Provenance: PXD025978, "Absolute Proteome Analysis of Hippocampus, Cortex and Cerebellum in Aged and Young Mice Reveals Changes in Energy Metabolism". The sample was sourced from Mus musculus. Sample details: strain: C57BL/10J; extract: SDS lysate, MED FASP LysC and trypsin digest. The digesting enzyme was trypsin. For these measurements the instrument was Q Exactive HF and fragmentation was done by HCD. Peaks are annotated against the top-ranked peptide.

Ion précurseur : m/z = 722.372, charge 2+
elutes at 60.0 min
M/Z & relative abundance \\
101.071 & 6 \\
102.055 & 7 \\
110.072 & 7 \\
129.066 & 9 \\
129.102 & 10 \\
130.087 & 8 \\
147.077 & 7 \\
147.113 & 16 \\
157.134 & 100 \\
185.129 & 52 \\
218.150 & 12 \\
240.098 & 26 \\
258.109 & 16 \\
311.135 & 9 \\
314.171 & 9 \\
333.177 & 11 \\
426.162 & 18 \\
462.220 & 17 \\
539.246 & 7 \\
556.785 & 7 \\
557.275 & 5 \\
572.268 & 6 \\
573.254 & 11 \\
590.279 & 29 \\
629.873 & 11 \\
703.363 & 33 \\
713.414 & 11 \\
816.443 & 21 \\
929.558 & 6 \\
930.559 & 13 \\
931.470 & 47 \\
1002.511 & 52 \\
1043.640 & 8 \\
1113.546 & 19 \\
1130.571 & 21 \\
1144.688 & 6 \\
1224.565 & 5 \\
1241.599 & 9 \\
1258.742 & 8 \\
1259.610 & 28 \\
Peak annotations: 147.113 is y1 +K, 218.150 is y2 +A, 333.177 is y3 +D, 462.220 is y4 +E, 590.279 is y5 +Q, 703.363 is y6 +L, 816.443 is y7 +L, 931.470 is y8 +D, 1002.511 is y9 +A, 1130.571 is y10 +Q, 1259.610 is y11 +E, 185.129 is b2 +AI, 314.171 is b3 +E, 129.102 is y1-H2O, 130.087 is y1-NH3, 572.268 is y5-H2O, 573.254 is y5-NH3, 1113.546 is y10-NH3, 556.785 is y10-H2O++, 557.275 is y10-NH3++, 1241.599 is y11-H2O, 157.134 is a2, 240.098 is EQ-H2O internal, 258.109 is EQ internal, 101.071 is imm Q, 102.055 is imm E
Best candidate: AIEQADLLQEDAK (prob. 99%)
Modifications: none; Theoretical neutral mass: 1442.7253 Da; Explained intensity: 82%; Backbone bonds with an ion: 11 of 12; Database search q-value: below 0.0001